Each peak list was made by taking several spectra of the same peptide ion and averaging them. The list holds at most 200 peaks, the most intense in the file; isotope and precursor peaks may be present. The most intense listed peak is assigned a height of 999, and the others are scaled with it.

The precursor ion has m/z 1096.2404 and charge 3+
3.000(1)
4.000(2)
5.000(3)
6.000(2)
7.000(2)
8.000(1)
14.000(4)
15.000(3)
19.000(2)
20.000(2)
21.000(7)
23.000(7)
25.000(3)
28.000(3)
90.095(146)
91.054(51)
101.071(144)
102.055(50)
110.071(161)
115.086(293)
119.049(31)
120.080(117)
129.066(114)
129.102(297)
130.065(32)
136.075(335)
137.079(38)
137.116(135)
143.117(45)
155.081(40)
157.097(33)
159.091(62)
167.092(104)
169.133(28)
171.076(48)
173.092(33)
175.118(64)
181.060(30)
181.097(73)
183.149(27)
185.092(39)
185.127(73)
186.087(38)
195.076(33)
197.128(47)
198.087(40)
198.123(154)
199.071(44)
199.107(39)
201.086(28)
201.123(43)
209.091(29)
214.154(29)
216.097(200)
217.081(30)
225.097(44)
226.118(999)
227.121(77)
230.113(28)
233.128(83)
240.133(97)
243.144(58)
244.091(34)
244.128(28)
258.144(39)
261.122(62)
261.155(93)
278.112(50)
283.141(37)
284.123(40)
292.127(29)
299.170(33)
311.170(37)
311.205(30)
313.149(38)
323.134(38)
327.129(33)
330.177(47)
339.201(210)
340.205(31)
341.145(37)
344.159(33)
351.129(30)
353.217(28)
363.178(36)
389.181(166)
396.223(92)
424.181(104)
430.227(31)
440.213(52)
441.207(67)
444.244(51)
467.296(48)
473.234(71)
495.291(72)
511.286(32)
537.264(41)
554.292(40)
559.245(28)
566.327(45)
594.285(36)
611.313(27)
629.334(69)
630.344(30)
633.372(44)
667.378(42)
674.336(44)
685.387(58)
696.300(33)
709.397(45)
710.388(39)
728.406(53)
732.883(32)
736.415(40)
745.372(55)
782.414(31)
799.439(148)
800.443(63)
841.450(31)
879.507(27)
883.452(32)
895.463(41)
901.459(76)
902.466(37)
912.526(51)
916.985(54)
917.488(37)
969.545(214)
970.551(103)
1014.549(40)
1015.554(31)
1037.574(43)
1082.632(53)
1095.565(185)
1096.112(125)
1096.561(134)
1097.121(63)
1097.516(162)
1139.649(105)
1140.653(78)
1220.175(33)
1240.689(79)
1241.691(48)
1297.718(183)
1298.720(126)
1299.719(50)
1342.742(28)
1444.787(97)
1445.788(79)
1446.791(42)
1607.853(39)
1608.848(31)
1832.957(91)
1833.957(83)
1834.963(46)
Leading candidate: TNPQLGVATEKVTDPQYFGTGLGIAVRPDNK - secure, 99%
Mods: none; Elemental formula: C145H232N40O47; Backbone bonds with an ion: 20 of 30; Protein's organism: Escherichia coli; Residues whose order the peaks leave open: T1-N2, A8-D14, P15-Q16, P28-D29, N30-K31
Labelled peaks:
  136.075 Imm-Y
  129.102 y1-H2O
  969.545 y9
  339.201 internal PQL
  216.097 b2
  1297.718 y13
  389.181 internal PQY
  799.439 y7
  101.071 Imm-Q
  1298.720 y13 13C
  120.080 Imm-F
  1139.649 y11
  424.181 b4-NH3
  970.551 y9 13C
  1444.787 y14
  261.155 y2
  396.223 internal PQLG
  1832.957 y17
  1833.957 y17 13C
  1445.788 y14 13C
  1240.689 y12
  1140.653 y11 13C
  495.291 internal PQLGV
  473.234 y4
  629.334 y5
  441.207 b4
  800.443 y7 13C
  243.144 y2-H2O
  916.985 y17^2
  1082.632 y10
  728.406 y6
  912.526 y8
  444.244 internal KVTD
  1299.719 y13 13C2
  102.055 Imm-E
  1241.691 y12 13C
  1834.963 y17 13C2
  566.327 internal PQLGVA
  199.071 b2-NH3
  1446.791 y14 13C2
  537.264 b5-NH3
  198.087 b2-H2O
  554.292 b5
  710.388 b7
  1607.853 y15
  137.079 Imm-Y 13C
  313.149 b3
  341.145 internal DPQ
  917.488 y17^2 13C
  594.285 b6-NH3
  299.170 internal QLG
  327.129 internal PDN
  1608.848 y15 13C
  782.414 y7-NH3
  340.205 internal PQL 13C
  430.227 internal ATEK
  630.344 y5 13C
  244.128 y2-NH3
  611.313 b6

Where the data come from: The sample originates from Escherichia coli. The peptide ions were fragmented by HCD.